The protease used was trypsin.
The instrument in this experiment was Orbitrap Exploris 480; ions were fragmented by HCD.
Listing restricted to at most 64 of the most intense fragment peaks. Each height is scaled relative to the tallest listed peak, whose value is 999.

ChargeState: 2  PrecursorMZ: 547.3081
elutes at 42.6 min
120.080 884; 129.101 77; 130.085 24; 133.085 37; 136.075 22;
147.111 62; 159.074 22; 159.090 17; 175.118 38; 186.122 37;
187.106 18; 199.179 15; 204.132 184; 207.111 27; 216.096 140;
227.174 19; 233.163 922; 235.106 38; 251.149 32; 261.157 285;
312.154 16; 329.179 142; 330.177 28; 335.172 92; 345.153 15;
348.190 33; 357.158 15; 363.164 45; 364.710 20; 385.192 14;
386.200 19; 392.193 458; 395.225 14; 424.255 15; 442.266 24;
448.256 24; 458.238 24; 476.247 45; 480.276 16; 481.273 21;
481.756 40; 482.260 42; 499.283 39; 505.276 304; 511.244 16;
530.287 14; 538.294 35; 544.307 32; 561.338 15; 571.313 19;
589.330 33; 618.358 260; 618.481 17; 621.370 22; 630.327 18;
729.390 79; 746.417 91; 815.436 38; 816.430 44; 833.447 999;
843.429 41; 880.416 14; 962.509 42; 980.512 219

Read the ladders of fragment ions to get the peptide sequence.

Taking the precursor at m/z 547.3081 with its charge of 2+, we get a neutral mass of 1092.602 Da.

The y series goes from the C-terminus, and its starting value is water plus a proton (19.018):
y1 147.111: +128.093 = K
y2 204.132: +57.021 = G
y3 335.172: +131.040 = M
y4 392.193: +57.021 = G
y5 505.276: +113.083 = L/I
y6 618.358: +113.082 = L/I
y7 746.417: +128.059 = Q
y8 833.447: +87.030 = S
y9 980.512: +147.065 = F
Remaining mass between the last y ion and MH+: 113.10 = L/I

Beginning at a proton (1.007), read the b ions from the N-terminus:
b2 261.157: +260.150 = tentatively F + L/I, order unknown
b3 348.190: +87.033 = S
b4 476.247: +128.057 = Q
b5 589.330: +113.083 = L/I

LFSQLIGMGK is the matched peptide, and its calculated mass is 1092.600 Da. The ladders do not distinguish L from I.

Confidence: 0.99
Marked peaks: 120.08 -> imm F | 129.10 -> y1-H2O | 130.09 -> y1-NH3 | 147.11 -> y1 | 186.12 -> y2-H2O | 187.11 -> y2-NH3 | 199.18 -> internal LI-CO | 204.13 -> y2 | 207.11 -> internal FS-CO | 216.10 -> internal SQ | 227.17 -> internal LI | 233.16 -> a2 | 235.11 -> internal FS | 261.16 -> b2 | 329.18 -> internal SQL | 330.18 -> b3-H2O | 335.17 -> y3 | 345.15 -> internal FSQ-H2O | 348.19 -> b3 | 363.16 -> internal FSQ | 392.19 -> y4 | 458.24 -> b4-H2O | 476.25 -> b4 | 481.76 -> y9-H2O^2 | 482.26 -> y9-H2O^2 13C | 505.28 -> y5 | 538.29 -> p-H2O^2 | 561.34 -> a5 | 571.31 -> b5-H2O | 589.33 -> b5 | 618.36 -> y6 | 729.39 -> y7-NH3 | 746.42 -> y7 | 815.44 -> y8-H2O | 833.45 -> y8 | 962.51 -> y9-H2O | 980.51 -> y9